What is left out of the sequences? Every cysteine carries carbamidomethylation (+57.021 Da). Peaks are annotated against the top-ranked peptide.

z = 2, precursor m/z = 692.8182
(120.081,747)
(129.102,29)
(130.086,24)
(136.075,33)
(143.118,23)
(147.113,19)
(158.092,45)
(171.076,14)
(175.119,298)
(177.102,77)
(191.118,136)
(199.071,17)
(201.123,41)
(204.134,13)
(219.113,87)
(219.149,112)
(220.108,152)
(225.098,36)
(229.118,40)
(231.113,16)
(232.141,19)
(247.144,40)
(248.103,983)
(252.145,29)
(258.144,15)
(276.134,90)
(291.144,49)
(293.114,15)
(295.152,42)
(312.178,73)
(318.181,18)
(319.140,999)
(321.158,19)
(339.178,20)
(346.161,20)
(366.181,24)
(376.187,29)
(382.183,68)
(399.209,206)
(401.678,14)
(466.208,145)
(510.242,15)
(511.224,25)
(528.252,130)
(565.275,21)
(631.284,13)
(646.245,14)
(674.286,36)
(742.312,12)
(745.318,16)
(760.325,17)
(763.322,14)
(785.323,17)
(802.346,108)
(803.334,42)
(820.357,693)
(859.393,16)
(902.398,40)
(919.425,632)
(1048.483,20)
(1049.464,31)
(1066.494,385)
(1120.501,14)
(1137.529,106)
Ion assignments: {"319.140": "b3", "248.103": "b2", "120.081": "imm F", "820.357": "y6", "919.425": "y7", "1066.494": "y8", "175.119": "y1", "399.209": "y3", "220.108": "a2", "466.208": "b4", "191.118": "FA-CO internal", "528.252": "y4", "219.149": "FV-CO internal", "802.346": "y6-H2O", "1137.529": "y9", "219.113": "FA internal", "312.178": "y2", "382.183": "y3-NH3", "291.144": "a3", "158.092": "y1-NH3", "295.152": "y2-NH3", "803.334": "y6-NH3", "201.123": "VE-CO internal", "902.398": "y7-NH3", "247.144": "FV internal", "229.118": "VE internal", "225.098": "SH internal", "674.286": "y5-NH3", "136.075": "imm Y", "1049.464": "y8-NH3", "376.187": "FVE internal", "511.224": "y4-NH3", "366.181": "FAF internal", "565.275": "b5", "1048.483": "y8-H2O", "346.161": "y5++", "318.181": "AFV internal", "510.242": "y4-H2O", "293.114": "EY internal", "401.678": "y6-H2O++", "1120.501": "y9-NH3"}
Leading candidate: [Carbamyl]-GFAFVEYESHR, 0.99
Formula: C63H85N17O19 | Theoretical neutral mass: 1383.6208 Da | Error: +0.8 ppm | Share of listed intensity explained: 93% | Neutral mass: 1383.622 Da | Stretches of unproven order: G1-F2

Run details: The sample is from Homo sapiens. The sample: clinical group: histologically normal; time: fetal; material: placenta; extract: basic reversed-phase peptide fractionation; method: basic reversed-phase fractionation, LTQ Orbitrap Elite; fraction: 06. Proteolytic enzyme: trypsin. Fragmentation type: HCD.